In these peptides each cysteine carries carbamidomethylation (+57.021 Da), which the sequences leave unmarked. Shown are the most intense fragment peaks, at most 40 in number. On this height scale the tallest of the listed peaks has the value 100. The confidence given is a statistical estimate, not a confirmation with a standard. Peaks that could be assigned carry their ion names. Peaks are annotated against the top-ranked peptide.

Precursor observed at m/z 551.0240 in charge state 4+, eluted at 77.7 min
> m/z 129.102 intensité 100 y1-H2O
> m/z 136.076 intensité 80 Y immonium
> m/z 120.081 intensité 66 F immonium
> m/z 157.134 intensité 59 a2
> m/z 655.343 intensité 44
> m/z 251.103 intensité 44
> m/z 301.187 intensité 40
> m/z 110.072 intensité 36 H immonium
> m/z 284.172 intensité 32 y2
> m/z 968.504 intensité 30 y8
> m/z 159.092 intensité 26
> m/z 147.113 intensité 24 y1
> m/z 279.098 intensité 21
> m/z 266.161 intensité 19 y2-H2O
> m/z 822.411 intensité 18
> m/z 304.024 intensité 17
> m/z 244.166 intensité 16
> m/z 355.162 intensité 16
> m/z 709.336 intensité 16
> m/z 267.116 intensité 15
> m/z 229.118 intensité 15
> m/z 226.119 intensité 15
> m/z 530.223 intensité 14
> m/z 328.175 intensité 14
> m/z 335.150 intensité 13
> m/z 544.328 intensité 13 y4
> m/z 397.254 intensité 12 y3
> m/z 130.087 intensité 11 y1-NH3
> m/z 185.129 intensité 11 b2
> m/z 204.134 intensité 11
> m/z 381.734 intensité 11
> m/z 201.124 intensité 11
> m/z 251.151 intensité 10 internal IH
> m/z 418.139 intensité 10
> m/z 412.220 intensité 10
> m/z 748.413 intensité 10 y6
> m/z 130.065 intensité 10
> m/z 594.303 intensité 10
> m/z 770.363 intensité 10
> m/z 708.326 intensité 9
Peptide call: AIKDGNDEDFKGYGFFIHK - 90%
Mods: none | Calculated monoisotopic mass: 2200.0589 Da | Explained intensity: 54% | Cleavages seen: 7 of 18 | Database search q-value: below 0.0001

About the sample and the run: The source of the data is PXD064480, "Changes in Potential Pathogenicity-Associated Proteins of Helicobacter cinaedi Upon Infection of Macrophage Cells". Sample from Helicobacter cinaedi CCUG 18818 = ATCC BAA-847. The sample: strain: ATCC BAA-847. The peptides come from proteins digested with trypsin. Source instrument: Q Exactive HF.